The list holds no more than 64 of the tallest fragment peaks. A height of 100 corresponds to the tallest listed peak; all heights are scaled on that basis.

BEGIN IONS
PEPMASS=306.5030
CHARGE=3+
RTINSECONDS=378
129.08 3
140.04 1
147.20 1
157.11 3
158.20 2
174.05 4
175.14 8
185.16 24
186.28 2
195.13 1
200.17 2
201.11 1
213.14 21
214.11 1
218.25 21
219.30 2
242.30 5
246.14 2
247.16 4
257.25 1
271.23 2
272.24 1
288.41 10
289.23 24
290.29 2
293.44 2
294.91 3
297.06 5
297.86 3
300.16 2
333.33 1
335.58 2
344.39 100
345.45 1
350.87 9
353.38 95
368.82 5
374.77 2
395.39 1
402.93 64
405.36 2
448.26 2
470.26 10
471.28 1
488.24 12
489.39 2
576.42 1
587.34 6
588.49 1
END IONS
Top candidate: LVEKDDAK
Match probability: 0.99
Also possible: none in contention
PTMs: none
Formula: C39H68N10O15
Theoretical neutral mass: 916.4866 Da
Precursor mass error: +0.7 ppm
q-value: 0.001
Measured neutral mass: 916.487 Da
Residues the ladder does not order: A7-K8
Fragment annotation:
| m/z | ion |
|---|---|
| 344.39 | y6-H2O²⁺ |
| 353.38 | y6²⁺ |
| 402.93 | y7²⁺ |
| 185.16 | a2 |
| 213.14 | b2 |
| 218.25 | y2 |
| 288.41 | y5²⁺ |
| 470.26 | b4 |
| 350.87 | b6²⁺ |
| 129.08 | y1-H2O |
| 200.17 | y2-H2O |
| 471.28 | b4 isotope |

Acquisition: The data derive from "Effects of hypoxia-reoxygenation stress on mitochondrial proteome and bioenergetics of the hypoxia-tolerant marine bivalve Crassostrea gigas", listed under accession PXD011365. Sample origin: Magallana gigas. Sample details: material: gill mitochondria. Digested with trypsin. Frag. method: CID. The fragment scans are low resolution (about ±0.5 m/z).